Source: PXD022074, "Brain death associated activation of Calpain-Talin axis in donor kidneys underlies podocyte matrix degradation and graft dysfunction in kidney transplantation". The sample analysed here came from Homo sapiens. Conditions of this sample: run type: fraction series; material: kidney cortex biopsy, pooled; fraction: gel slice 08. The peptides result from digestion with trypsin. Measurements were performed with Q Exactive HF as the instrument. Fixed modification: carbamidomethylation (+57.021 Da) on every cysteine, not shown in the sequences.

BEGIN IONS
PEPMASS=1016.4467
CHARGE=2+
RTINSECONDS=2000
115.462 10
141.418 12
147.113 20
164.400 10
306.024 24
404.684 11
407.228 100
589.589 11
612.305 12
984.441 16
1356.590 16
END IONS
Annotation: 147.113 = y1 +K, 407.228 = y3 +PY, 1356.590 = y12, 984.441 = precursor-CH4SO++
Rank 1: EAEAM(ox)KATEDGTPYDPYK (uncertain)
Measured neutral mass: 2030.879 Da